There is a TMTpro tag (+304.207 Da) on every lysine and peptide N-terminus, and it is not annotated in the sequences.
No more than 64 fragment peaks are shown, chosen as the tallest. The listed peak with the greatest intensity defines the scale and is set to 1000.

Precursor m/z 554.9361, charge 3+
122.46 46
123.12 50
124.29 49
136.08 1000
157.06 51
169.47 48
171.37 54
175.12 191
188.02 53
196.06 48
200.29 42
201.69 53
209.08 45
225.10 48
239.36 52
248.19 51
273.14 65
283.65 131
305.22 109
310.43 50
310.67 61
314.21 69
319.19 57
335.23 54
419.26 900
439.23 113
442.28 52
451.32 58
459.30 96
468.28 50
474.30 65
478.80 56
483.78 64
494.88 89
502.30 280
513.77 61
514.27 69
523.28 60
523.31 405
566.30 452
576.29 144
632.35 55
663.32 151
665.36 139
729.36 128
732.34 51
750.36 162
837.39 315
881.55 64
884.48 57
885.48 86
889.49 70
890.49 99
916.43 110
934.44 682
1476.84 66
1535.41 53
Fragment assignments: 175.12 is y1, 439.23 is y3, 576.29 is y4, 663.32 is y5, 750.36 is y6, 837.39 is y7, 934.44 is y8, 419.26 is b1, 566.30 is b2, 729.36 is b3, 732.34 is y6-H2O, 916.43 is y8-H2O, 502.30 is b2-CH4SO, 665.36 is b3-CH4SO, 225.10 is internal SH, 136.08 is immonium Y, 305.22 is intact tag
Call: NM(+15.99)YPSSSHYTR, probability 99%
Theoretical neutral mass: 1661.7792 Da
Mass error: +4.3 ppm
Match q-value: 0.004
Precursor neutral mass: 1661.786 Da

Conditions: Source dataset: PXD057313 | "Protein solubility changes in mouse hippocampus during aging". Species sampled: Mus musculus. Sample conditions: run type: fraction series; material: hippocampus; fraction: 40. For digestion, trypsin was used. Precursors were fragmented using HCD; instrument: Orbitrap Exploris 480.